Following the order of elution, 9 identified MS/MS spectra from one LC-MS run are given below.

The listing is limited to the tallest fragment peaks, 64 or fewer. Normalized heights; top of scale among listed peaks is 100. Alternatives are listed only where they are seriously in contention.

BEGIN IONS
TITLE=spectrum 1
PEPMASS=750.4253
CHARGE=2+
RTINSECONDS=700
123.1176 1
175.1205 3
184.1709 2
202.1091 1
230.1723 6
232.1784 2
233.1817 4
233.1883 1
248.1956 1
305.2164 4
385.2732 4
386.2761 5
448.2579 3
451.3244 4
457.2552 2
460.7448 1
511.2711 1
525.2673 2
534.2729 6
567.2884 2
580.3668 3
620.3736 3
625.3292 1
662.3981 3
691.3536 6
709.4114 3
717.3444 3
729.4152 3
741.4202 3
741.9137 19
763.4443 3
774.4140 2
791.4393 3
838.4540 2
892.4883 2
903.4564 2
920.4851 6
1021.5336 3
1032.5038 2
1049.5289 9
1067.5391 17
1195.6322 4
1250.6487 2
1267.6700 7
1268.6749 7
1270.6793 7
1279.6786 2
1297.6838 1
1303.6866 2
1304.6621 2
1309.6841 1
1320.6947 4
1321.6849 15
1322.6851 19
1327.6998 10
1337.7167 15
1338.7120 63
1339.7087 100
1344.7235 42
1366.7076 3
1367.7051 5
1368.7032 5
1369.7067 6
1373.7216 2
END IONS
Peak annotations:
  451.3244 y1
  580.3668 y2
  709.4114 y3
  838.4540 y4
  662.3981 b4
  791.4393 b5
  920.4851 b6
  460.7448 b6++
  1049.5289 b7
  525.2673 b7++
  774.4140 b5-NH3
  903.4564 b6-NH3
  1032.5038 b7-NH3
  763.4443 a5
  892.4883 a6
  1021.5336 a7
  741.4202 prec-H2O++
  741.9137 prec-NH3++
  305.2164 intact tag
What it could be: {"(tmtpro)-GSGREEEK(tmtpro)": 0.90}

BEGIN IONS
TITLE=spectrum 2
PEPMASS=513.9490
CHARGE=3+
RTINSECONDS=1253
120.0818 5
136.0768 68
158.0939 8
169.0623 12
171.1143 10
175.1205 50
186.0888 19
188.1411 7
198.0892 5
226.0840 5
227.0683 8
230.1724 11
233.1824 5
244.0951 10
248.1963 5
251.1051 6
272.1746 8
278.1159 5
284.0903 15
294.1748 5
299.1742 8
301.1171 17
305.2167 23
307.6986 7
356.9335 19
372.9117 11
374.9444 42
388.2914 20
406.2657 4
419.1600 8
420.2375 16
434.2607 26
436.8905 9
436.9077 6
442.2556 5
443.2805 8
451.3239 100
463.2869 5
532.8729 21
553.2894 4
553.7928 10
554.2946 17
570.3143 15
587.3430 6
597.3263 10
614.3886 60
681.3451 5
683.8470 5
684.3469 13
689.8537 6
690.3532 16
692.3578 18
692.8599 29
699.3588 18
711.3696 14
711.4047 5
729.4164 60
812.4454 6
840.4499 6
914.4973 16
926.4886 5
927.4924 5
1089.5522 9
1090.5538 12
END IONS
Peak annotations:
  175.1205 y1
  587.3430 y4
  294.1748 y4++
  553.7928 y8++
  434.2607 b1
  597.3263 b2
  711.3696 b3
  158.0939 y1-NH3
  442.2556 y3-NH3
  570.3143 y4-NH3
  699.3588 y5-NH3
  812.4454 y6-NH3
  926.4886 y7-NH3
  1089.5522 y8-NH3
  406.2657 a1
  136.0768 imm Y
  305.2167 intact tag
  927.4924 y7-NH3 isotope
  1090.5538 y8-NH3 isotope
What it could be: {"(tmtpro)-EYNLEQQRR": 0.85}

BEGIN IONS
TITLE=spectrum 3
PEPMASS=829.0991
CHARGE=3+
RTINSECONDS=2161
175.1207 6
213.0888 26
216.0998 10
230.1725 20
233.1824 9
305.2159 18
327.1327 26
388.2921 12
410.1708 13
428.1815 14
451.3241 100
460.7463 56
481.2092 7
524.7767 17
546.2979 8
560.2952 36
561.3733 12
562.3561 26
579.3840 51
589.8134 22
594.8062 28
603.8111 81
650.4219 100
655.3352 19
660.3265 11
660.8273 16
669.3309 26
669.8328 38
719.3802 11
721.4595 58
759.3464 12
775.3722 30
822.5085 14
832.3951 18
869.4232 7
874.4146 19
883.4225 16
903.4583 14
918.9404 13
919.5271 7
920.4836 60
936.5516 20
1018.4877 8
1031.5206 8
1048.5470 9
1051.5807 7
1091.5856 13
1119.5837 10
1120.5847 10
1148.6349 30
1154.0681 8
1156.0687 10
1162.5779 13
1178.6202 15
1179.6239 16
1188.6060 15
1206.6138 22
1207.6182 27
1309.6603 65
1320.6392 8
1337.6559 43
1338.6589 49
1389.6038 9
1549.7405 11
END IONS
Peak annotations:
  451.3241 y1
  579.3840 y2
  650.4219 y3
  721.4595 y4
  822.5085 y5
  936.5516 y6
  1051.5807 y7
  1148.6349 y8
  719.3802 y11++
  920.4836 b5
  460.7463 b5++
  1048.5470 b6
  524.7767 b6++
  1119.5837 b7
  560.2952 b7++
  1206.6138 b8
  603.8111 b8++
  1337.6559 b9
  669.3309 b9++
  1549.7405 b11
  775.3722 b11++
  832.3951 b12++
  561.3733 y2-H2O
  562.3561 y2-NH3
  919.5271 y6-NH3
  903.4583 b5-NH3
  1031.5206 b6-NH3
  1188.6060 b8-H2O
  594.8062 b8-H2O++
  1320.6392 b9-NH3
  660.3265 b9-H2O++
  1091.5856 a7
  1178.6202 a8
  1309.6603 a9
  213.0888 internal-PD
  216.0998 internal-NT
  327.1327 internal-PDN
  428.1815 internal-PDNT
  305.2159 intact tag
  660.8273 b9-H2O++ isotope
  669.8328 b9++ isotope
  1120.5847 b7 isotope
  1179.6239 a8 isotope
  1207.6182 b8 isotope
  1338.6589 b9 isotope
What it could be: {"(tmtpro)-ERNTDQASMPDNTAAQK(tmtpro)": 0.99}

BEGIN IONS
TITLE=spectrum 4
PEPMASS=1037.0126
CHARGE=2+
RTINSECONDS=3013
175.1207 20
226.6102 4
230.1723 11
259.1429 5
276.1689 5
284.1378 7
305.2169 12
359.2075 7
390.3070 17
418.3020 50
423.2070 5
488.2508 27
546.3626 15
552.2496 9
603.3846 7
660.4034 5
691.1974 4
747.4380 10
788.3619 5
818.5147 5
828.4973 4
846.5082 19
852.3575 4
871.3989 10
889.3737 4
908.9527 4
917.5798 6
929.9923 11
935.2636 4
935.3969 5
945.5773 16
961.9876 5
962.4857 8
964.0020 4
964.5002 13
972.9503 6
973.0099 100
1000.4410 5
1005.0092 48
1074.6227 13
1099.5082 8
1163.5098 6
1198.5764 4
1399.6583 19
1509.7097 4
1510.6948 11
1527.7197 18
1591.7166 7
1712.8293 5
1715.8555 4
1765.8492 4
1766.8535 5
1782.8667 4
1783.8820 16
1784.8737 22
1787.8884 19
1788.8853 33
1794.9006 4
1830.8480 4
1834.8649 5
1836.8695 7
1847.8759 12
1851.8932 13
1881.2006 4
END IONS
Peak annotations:
  175.1207 y1
  276.1689 y2
  423.2070 y3
  552.2496 y4
  852.3575 y7
  418.3020 b1
  546.3626 b2
  603.3846 b3
  660.4034 b4
  747.4380 b5
  846.5082 b6
  945.5773 b7
  1074.6227 b8
  259.1429 y2-NH3
  359.2075 y3-CH4SO
  488.2508 y4-CH4SO
  788.3619 y7-CH4SO
  935.3969 y8-CH4SO
  1163.5098 y10-CH4SO
  1591.7166 y15-CH4SO
  828.4973 b6-H2O
  390.3070 a1
  818.5147 a6
  917.5798 a7
  1005.0092 prec-CH4SO++
  305.2169 intact tag
What it could be: {"(tmtpro)-IQGGSVVEM(ox)QGDEM(ox)TR": 0.99}

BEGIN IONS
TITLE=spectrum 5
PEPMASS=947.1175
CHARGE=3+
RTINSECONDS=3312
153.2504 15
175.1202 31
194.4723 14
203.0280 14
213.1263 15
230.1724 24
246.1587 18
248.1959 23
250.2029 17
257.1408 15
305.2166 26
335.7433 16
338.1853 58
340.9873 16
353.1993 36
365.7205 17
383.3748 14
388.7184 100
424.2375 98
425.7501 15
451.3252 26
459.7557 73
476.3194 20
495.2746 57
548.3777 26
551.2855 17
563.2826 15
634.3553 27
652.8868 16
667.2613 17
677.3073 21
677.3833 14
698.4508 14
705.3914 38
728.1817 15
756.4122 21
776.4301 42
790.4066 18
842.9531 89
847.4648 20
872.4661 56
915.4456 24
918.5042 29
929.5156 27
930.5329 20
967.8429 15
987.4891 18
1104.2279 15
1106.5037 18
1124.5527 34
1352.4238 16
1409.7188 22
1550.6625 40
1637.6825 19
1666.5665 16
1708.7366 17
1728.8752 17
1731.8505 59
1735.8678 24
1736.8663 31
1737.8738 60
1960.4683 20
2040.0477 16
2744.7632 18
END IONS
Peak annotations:
  175.1202 y1
  338.1853 y2
  677.3073 y5
  1106.5037 y9
  1550.6625 y15
  1637.6825 y16
  1708.7366 y17
  634.3553 b5
  705.3914 b6
  776.4301 b7
  847.4648 b8
  918.5042 b9
  305.2166 intact tag
What it could be: {"(tmtpro)-GGGSAAAAAAAAASGGAGSDNSVEHSDYR": 0.90}

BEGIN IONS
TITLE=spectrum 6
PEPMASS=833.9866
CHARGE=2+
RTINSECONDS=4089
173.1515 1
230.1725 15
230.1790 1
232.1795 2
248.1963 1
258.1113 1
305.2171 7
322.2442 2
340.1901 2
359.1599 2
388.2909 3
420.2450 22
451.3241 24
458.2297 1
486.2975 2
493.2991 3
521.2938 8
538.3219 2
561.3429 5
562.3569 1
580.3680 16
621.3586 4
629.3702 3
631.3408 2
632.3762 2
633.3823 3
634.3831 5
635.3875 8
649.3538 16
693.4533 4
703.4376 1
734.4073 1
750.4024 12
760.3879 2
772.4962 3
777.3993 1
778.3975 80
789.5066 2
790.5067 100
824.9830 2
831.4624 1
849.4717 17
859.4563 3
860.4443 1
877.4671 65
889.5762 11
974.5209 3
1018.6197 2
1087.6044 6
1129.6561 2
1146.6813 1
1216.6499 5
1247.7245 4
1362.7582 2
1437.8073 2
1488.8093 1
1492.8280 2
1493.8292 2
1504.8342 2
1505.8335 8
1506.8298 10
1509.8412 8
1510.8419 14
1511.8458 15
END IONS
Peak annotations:
  451.3241 y1
  580.3680 y2
  693.4533 y3
  790.5067 y4
  889.5762 y5
  1018.6197 y6
  1146.6813 y7
  1247.7245 y8
  420.2450 b1
  521.2938 b2
  649.3538 b3
  778.3975 b4
  877.4671 b5
  974.5209 b6
  1087.6044 b7
  1216.6499 b8
  562.3569 y2-H2O
  772.4962 y4-H2O
  1129.6561 y7-NH3
  631.3408 b3-H2O
  760.3879 b4-H2O
  859.4563 b5-H2O
  860.4443 b5-NH3
  493.2991 a2
  621.3586 a3
  750.4024 a4
  849.4717 a5
  824.9830 prec-H2O++
  258.1113 internal-QE
  340.1901 internal-PLE
  359.1599 internal-TQE
  458.2297 internal-TQEV
  305.2171 intact tag
What it could be: {"(tmtpro)-DTQEVPLEK(tmtpro)": 0.99}

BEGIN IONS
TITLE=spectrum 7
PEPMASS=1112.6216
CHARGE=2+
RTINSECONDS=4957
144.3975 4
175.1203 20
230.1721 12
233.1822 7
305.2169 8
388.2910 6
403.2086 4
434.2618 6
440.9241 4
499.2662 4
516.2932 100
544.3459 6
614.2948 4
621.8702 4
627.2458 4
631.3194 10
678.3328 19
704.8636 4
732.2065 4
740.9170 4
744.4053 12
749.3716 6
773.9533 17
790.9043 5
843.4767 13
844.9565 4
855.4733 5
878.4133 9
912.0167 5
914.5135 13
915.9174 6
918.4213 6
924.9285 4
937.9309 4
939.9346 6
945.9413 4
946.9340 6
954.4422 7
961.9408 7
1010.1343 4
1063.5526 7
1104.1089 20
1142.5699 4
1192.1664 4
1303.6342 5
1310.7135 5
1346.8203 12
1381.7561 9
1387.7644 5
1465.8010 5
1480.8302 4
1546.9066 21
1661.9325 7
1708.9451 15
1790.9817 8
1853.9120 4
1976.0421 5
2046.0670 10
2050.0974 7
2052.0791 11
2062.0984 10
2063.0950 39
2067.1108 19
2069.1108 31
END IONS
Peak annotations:
  175.1203 y1
  403.2086 y3
  516.2932 y4
  631.3194 y5
  744.4053 y6
  843.4767 y7
  914.5135 y8
  1346.8203 y9
  1546.9066 y11
  773.9533 y11++
  1661.9325 y12
  1790.9817 y13
  434.2618 b1
  678.3328 b3
  749.3716 b4
  878.4133 b5
  1310.7135 b6
  1381.7561 b7
  1480.8302 b8
  740.9170 b8++
  1708.9451 b10
  2050.0974 b13
  499.2662 y4-NH3
  614.2948 y5-NH3
  1104.1089 prec-NH3++
  305.2169 intact tag
What it could be: {"(tmtpro)-EEDAEK(tmtpro)AVIDLNNR": 0.99}

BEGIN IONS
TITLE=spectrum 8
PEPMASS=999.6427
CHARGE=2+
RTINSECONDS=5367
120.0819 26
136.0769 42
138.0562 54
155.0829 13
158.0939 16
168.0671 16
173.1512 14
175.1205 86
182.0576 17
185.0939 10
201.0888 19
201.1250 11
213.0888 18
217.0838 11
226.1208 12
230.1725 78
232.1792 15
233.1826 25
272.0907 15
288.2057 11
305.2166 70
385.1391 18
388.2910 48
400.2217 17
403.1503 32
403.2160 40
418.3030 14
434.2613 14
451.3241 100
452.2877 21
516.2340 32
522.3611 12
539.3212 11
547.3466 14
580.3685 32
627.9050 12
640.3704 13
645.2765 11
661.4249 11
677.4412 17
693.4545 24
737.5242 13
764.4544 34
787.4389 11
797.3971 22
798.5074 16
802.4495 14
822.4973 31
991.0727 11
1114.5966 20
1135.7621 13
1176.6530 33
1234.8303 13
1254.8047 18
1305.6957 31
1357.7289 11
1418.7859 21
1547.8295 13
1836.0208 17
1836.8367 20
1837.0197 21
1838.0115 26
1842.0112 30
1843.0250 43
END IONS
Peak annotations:
  451.3241 y1
  580.3685 y2
  764.4544 y4
  737.5242 b1
  1135.7621 b4
  1234.8303 b5
  305.2166 intact tag
What it could be: {"(tmtpro)-K(tmtpro)LVWVPSEK(tmtpro)": 0.90}

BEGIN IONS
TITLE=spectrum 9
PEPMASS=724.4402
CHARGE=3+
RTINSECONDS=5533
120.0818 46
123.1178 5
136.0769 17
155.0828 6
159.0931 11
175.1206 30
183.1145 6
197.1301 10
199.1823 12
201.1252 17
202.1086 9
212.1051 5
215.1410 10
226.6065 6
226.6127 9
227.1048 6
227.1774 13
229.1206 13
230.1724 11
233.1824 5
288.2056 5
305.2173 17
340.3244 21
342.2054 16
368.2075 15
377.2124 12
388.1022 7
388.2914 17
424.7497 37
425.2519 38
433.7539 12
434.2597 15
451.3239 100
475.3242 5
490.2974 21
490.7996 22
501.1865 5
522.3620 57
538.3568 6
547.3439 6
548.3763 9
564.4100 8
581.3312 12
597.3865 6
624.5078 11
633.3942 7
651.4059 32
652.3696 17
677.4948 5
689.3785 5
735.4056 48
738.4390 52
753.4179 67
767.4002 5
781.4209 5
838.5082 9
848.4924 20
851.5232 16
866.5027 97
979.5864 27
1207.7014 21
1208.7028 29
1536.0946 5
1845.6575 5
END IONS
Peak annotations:
  451.3239 y1
  522.3620 y2
  651.4059 y3
  738.4390 y4
  851.5232 y5
  434.2597 b1
  581.3312 b2
  652.3696 b3
  753.4179 b4
  866.5027 b5
  979.5864 b6
  1207.7014 b8
  633.3942 y3-H2O
  735.4056 b4-H2O
  848.4924 b5-H2O
  838.5082 a5
  183.1145 internal-LS-H2O
  197.1301 internal-TL-H2O
  199.1823 internal-LI-CO
  201.1252 internal-LS
  215.1410 internal-TL
  227.1774 internal-LI
  229.1206 internal-ID
  342.2054 internal-IID
  120.0818 imm F
  305.2173 intact tag
  1208.7028 b8 isotope
What it could be: {"(tmtpro)-EFATLIIDILSEAK(tmtpro)": 0.99}

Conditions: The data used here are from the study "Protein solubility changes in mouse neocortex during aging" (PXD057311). organism=Mus musculus. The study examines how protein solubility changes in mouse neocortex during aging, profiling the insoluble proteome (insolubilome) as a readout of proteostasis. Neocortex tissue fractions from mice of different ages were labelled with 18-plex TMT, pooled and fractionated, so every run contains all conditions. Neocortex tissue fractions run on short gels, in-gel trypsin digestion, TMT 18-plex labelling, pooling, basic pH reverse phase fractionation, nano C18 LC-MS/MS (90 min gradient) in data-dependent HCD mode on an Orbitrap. The peptides result from digestion with trypsin. Setup: Orbitrap Exploris 480, HCD.